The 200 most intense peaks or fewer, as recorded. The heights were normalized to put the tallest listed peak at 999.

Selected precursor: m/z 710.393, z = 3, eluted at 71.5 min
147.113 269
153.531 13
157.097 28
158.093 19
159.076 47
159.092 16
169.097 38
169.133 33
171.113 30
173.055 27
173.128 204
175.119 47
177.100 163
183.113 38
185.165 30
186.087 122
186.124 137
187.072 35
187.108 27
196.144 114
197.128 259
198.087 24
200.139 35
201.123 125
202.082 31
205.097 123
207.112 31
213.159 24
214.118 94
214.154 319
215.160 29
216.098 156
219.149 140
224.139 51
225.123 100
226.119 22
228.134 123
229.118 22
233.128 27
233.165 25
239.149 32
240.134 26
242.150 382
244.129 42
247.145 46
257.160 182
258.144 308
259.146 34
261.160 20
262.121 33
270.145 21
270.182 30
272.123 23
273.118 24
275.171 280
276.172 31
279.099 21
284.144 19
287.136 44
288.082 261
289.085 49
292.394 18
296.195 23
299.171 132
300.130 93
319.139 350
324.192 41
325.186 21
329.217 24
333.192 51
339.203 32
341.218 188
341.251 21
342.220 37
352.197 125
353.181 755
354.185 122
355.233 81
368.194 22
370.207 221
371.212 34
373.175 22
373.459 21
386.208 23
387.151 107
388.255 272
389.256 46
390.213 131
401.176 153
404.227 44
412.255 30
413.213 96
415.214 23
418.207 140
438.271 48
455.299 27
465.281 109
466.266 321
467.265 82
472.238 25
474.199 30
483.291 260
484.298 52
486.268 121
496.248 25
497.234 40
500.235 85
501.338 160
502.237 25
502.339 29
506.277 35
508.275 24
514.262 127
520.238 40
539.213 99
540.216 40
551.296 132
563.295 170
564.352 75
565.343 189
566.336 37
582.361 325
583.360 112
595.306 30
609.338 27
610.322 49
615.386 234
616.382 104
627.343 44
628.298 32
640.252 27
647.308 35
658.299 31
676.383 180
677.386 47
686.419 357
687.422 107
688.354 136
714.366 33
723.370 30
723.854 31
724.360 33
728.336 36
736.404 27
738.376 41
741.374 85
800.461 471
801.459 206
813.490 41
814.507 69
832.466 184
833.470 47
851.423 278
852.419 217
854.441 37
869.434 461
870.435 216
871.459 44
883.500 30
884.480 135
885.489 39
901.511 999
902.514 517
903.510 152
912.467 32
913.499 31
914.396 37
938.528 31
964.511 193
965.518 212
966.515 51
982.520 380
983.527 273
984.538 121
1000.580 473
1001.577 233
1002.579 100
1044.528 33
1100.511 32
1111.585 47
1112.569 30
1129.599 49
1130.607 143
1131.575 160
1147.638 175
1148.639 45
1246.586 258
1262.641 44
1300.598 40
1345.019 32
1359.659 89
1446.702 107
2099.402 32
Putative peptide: QIQLVGDDLFVTNANILQK
Probability: 0.50
Competing matches: QIQLVGDDLFVTNANLLQK (0.50)
The sequence fits with Ile and with Leu.
Observed mass: 2128.157 Da
Peak labels under the best match: y1 (147.113); y2 (275.171); y3 (388.255); y4 (501.338); y5 (615.386); y6 (686.419); y7 (800.461); y8 (901.511); y9 (1000.580); y10 (1147.638); b2 (242.150); b3 (370.207); b4 (483.291); b5 (582.361); b8 (869.434); b9 (982.520); b10 (1129.599); y2-H2O (257.160); y2-NH3 (258.144); y8-H2O (883.500); y8-NH3 (884.480); y10-NH3 (1130.607); b2-H2O (224.139); b2-NH3 (225.123); b3-H2O (352.197); b3-NH3 (353.181); b4-H2O (465.281); b4-NH3 (466.266); b5-H2O (564.352); b7-H2O (736.404); b8-H2O (851.423); b9-H2O (964.511); b10-H2O (1111.585); b10-NH3 (1112.569); a2 (214.154); a4 (455.299); internal-VG (157.097); internal-NA-CO (158.093); internal-GD (173.055); internal-VT-CO (173.128); internal-VT-H2O (183.113); internal-LV-CO (185.165); internal-NA (186.087); internal-TN-H2O (198.087); internal-NI-CO (200.139); internal-VT (201.123); internal-LV (213.159); internal-TN (216.098); internal-FV-CO (219.149); internal-NI (228.134); internal-DL (229.118); internal-LF-CO (233.165); internal-FV (247.145); internal-LF (261.160); internal-LVG (270.182); internal-VGD (272.123); internal-TNA (287.136); internal-GDD (288.082); internal-ANI (299.171); internal-NAN (300.130); internal-QLV (341.218); internal-IQL (355.233); internal-VGDD (387.151); internal-TNAN (401.176); internal-ANIL (412.255); internal-NANI (413.213); a2 13C (215.160); y2-NH3 13C (259.146); y2 13C (276.172); internal-GDD 13C (289.085); internal-QLV 13C (342.220); b3-NH3 13C (354.185); b3 13C (371.212); y3 13C (389.256); b4-NH3 13C (467.265); b4 13C (484.298); y4 13C (502.339); b5 13C (583.360); y6 13C (687.422); y7 13C (801.459); b8-H2O 13C (852.419); b8 13C (870.435); y8-NH3 13C (885.489); y8 13C (902.514); y8 13C2 (903.510); b9-H2O 13C (965.518); b9-H2O 13C2 (966.515); b9 13C (983.527); b9 13C2 (984.538); y9 13C (1001.577); y9 13C2 (1002.579); y10 13C (1148.639)

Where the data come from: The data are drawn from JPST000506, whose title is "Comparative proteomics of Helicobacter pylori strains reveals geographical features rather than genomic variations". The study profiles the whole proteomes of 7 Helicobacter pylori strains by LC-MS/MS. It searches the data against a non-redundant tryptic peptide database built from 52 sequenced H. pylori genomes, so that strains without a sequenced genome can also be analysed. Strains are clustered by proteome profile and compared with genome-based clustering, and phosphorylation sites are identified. Conditions of this sample: organism: Helicobacter pylori. Proteolytic enzyme: trypsin.